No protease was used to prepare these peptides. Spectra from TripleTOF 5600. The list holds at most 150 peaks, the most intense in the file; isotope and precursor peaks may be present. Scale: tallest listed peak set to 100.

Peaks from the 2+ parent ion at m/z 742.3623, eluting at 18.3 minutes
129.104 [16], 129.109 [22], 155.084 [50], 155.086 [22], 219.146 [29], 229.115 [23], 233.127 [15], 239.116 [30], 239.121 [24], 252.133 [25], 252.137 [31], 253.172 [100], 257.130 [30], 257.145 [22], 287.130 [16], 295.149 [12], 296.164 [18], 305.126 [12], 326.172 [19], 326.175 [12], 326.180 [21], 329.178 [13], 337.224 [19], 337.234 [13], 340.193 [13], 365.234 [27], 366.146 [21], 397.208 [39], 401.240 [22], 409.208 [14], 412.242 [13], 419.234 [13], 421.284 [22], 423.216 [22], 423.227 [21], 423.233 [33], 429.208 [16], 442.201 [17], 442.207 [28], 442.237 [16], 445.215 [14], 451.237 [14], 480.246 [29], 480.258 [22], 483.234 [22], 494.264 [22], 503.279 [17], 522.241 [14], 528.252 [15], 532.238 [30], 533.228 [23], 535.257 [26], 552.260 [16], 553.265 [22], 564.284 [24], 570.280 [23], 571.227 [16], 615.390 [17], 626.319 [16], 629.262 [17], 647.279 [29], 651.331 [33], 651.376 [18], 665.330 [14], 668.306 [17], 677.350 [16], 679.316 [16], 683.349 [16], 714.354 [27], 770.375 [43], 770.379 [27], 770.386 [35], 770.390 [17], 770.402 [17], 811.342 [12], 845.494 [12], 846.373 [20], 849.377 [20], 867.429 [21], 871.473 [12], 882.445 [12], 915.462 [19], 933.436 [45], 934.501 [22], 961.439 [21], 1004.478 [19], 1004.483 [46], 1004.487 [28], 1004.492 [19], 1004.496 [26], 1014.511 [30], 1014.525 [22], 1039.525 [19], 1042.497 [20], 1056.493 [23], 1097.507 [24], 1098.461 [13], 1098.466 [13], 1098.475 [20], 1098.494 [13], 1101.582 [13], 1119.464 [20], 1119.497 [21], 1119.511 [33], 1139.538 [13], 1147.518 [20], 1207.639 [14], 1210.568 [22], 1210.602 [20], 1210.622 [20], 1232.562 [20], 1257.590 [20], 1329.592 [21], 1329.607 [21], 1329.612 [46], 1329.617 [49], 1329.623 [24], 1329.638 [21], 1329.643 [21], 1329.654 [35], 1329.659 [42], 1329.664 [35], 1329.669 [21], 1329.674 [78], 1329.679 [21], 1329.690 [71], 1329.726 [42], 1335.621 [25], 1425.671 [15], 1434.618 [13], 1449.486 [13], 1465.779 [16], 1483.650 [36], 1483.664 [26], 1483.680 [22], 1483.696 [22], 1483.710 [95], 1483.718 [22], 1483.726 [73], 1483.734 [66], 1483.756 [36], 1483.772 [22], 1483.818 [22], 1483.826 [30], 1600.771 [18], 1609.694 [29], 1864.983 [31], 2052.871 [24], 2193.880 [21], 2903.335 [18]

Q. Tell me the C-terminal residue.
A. Threonine (T).

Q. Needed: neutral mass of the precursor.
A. Multiplying (m/z − 1.00728) by 2 gives a neutral mass of 1482.710 Da.

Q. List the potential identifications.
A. {"GPPLDAYSIQGQHT": "almost certain, 99%"}

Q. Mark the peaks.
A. 257.13 [y2 +HT] | 442.21 [y4 +GQ] | 570.28 [y5 +Q] | 683.35 [y6 +I] | 770.38 [y7 +S] | 933.44 [y8 +Y] | 1004.48 [y9 +A] | 1119.51 [y10 +D] | 1232.56 [y11 +L] | 1329.64 [y12 +P] | 665.33 [y12(2+)] | 155.08 [b2 +GP] | 252.13 [b3 +P] | 480.25 [b5 +LD] | 714.35 [b7 +AY] | 1042.50 [b10 +SIQ] | 239.12 [y2-H2O] | 552.26 [y5-H2O] | 915.46 [y8-H2O] | 1210.57 [b12-NH3] | 1014.53 [a10] | 1483.72 [parent]

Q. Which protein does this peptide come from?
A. Poly(rC)-binding protein 1 (PCBP1, Q15365), residues 216 to 229.

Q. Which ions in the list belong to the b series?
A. b2, b3, b5, b7 and b10.

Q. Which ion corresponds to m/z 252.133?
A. The ion observed at m/z 252.133 is b3. It represents the first 3 residues (GPP), charge 1+.

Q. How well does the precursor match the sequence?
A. A theoretical m/z of 742.3624 puts the error at -0.2 ppm.